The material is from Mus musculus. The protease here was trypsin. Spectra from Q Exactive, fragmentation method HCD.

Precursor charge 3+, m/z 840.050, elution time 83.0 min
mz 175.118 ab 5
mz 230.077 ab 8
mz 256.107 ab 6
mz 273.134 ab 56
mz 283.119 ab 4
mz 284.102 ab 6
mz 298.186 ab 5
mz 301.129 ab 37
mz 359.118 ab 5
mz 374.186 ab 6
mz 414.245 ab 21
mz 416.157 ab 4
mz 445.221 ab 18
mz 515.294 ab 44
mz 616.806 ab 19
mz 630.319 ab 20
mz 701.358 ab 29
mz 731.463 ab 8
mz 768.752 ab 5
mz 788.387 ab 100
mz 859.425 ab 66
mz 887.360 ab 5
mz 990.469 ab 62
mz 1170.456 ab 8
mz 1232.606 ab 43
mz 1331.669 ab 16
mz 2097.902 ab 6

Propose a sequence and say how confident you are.
NWNDEWDNLVK[+114.0429]MASADTPAAR
Probability: 0.99
Runners-up: n/a

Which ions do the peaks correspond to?
788.387	y8
859.425	y9
990.469	y10
273.134	a2
515.294	y5
1232.606	y11
301.129	b2
701.358	y7
414.245	y4
630.319	y6
616.806	y11^2
445.221	K[+114.0429]MA internal
1331.669	y12
1170.456	b9-17
230.077	ND internal
374.186	K[+114.0429]M internal
284.102	b2-17
175.118	y1
359.118	NDE internal
416.157	WND internal
283.119	b2-18

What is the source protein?
Tumor necrosis factor alpha-induced protein 3 (Tnfaip3, Q60769), residues 163 to 183.

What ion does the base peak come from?
The ion y8 accounts for m/z 788.387: the last 8 residues (SADTPAAR), charge 1+.